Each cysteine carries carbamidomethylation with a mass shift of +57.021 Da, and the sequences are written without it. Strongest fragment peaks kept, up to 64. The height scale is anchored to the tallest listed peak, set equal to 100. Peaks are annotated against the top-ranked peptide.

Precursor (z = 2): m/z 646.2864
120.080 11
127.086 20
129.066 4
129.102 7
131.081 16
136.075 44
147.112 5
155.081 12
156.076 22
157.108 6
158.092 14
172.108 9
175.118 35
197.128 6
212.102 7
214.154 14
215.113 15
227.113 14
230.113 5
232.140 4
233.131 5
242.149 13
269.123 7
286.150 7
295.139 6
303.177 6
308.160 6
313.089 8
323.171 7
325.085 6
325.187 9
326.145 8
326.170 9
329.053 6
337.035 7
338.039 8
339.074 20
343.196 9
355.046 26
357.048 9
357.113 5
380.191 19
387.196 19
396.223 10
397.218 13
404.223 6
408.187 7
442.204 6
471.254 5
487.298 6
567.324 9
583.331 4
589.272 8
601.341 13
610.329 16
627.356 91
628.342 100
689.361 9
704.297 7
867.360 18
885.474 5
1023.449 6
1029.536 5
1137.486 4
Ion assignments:
156.08 y1 +H
227.11 y2 +A
442.20 y4 +SQ
589.27 y5 +F
704.30 y6 +D
867.36 y7 +Y
1023.45 y9 +GV
1137.49 y10 +N
155.08 b2 +GP
269.12 b3 +N
326.15 b4 +G
408.19 b5-NH3
127.09 a2
120.08 Imm-F
136.08 Imm-Y
Peptide call: GPNGVYDFSQAH, 99%
Modified residues: none | Theoretical neutral mass: 1290.5629 Da | Protein match: Melanoma-associated antigen D1 (MAGED1, Q9Y5V3) | Residues: 87-98 | Neutral mass: 1290.558 Da | Order taken from the database: G1-P2, S9-Q10

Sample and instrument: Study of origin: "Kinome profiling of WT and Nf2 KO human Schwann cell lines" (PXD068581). Material from Homo sapiens was analysed. Recorded for this sample: strain: hTERT ipn02.3 2lambda Schwann cell line; material: cultured Schwann cells; genotype: NF2 knockout; clone: NF2 knockout clone 3; medium: DMEM with 10% fetal bovine serum; extract: multiplexed kinase inhibitor bead (MIB) enrichment. The protein sample was treated with trypsin for digestion. Instrument and fragmentation method: Q Exactive HF, HCD.